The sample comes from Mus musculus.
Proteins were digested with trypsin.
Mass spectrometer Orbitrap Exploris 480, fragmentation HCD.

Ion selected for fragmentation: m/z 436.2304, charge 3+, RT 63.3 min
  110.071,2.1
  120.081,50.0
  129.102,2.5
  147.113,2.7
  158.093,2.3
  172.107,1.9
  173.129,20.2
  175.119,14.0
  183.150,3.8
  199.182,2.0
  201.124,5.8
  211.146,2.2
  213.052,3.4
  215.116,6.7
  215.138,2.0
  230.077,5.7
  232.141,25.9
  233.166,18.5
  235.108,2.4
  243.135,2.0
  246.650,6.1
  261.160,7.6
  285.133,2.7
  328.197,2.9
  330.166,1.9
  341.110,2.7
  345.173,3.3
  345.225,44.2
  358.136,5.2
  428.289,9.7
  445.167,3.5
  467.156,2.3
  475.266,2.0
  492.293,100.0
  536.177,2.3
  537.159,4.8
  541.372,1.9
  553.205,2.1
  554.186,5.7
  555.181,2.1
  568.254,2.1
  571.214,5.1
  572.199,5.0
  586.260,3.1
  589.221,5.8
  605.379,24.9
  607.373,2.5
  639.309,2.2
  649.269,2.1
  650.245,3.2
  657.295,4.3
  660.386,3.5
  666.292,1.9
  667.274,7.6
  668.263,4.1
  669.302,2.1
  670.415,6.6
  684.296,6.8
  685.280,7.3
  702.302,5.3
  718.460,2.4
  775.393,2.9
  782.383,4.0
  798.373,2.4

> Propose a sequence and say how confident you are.
DNQSGSLLFIGR
Confidence: confident, 99%

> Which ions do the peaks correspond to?
y1 (175.119), y2 (232.141), y3 (345.225), y4 (492.293), y4^2+ (246.650), y5 (605.379), y6 (718.460), b2 (230.077), b3 (358.136), b4 (445.167), b6 (589.221), b7 (702.302), y1-NH3 (158.093), y2-NH3 (215.116), y3-NH3 (328.197), y4-NH3 (475.266), b2-NH3 (213.052), b3-NH3 (341.110), b6-H2O (571.214), b6-NH3 (572.199), b7-H2O (684.296), b7-NH3 (685.280), int SL-CO (173.129), int SL (201.124), int LF-CO (233.166), int LF (261.160), Imm-F (120.081)

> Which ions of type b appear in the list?
b2, b3, b4, b6 and b7.